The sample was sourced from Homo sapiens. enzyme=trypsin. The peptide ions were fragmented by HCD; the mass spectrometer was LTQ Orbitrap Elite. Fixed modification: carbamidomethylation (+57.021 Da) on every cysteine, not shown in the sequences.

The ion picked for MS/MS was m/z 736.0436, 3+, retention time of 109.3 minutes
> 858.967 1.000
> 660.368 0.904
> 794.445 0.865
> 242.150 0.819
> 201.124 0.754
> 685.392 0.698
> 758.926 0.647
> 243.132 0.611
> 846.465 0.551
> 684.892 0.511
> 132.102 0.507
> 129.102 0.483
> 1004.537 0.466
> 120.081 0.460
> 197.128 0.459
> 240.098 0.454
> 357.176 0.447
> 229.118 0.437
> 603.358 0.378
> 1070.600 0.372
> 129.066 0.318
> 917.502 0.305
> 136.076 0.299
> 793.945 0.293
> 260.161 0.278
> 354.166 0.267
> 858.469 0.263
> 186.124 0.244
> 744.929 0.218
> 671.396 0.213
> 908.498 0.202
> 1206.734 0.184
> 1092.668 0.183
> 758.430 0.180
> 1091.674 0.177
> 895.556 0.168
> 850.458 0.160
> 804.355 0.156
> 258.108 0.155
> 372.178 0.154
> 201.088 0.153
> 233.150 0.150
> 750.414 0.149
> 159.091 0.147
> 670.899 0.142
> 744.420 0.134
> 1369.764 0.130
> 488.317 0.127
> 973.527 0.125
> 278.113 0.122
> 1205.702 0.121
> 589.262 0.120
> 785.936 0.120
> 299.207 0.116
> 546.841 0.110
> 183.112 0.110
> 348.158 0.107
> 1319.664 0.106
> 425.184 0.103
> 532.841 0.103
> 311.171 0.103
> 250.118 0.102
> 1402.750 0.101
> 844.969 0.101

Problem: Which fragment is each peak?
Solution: 660.368 -> y6, 201.124 -> a2, 846.465 -> y8, 132.102 -> y1, 1004.537 -> y10, 357.176 -> b3, 229.118 -> b2, 917.502 -> y9, 804.355 -> b7, 233.150 -> y2, 488.317 -> y4, 589.262 -> b5, 1402.750 -> y14

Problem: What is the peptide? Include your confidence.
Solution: {"DIQMTQSPSTLSASVGDRVTI": "90%"}

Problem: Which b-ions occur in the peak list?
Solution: b2, b3, b5 and b7.

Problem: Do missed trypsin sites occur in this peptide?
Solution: No cut occurred after R18, so the count is 1.